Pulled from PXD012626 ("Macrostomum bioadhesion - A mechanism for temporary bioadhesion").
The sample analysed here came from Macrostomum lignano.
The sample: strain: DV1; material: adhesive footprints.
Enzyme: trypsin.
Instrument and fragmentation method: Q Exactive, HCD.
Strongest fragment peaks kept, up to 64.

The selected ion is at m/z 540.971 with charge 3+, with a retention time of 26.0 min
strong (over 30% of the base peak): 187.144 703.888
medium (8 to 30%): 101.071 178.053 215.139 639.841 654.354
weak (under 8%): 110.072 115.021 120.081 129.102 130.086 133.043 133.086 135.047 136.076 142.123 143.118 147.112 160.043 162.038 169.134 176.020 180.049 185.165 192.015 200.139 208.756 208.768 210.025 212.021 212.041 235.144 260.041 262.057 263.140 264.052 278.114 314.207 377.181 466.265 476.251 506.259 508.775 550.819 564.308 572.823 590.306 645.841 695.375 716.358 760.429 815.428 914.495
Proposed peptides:
#1 TIVYNVVVNRRC[Carbamidomethyl]K (prob. 0.99)
Modifications: carbamidomethylation on C12 | Elemental formula: C70H121N23O19S | Calculated mass: 1619.8930 Da | Share of listed intensity explained: 64% | Bond coverage: 6 of 12 | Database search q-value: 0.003 | Measured neutral mass: 1619.891 Da | Residues whose order the peaks leave open: N5-V6, V7-C12
Annotation:
| m/z | ion |
|---|---|
| 187.144 | a2 |
| 703.888 | y11++ |
| 215.139 | b2 |
| 654.354 | y10++ |
| 136.076 | Y immonium |
| 572.823 | y9++ |
| 695.375 | y11-NH3++ |
| 235.144 | VY-CO internal |
| 129.102 | y1-H2O |
| 377.181 | VYN internal |
| 278.114 | YN internal |
| 645.841 | y10-NH3++ |
| 760.429 | y12++ |
| 564.308 | y9-NH3++ |
| 314.207 | b3 |
| 263.140 | VY internal |
| 914.495 | y7-NH3 |
| 466.265 | y7++ |
| 815.428 | y6-NH3 |
| 133.043 | C(cam) immonium |
| 130.086 | y1-NH3 |
| 476.251 | VYNV internal |
| 147.112 | y1 |
| 716.358 | y5-NH3 |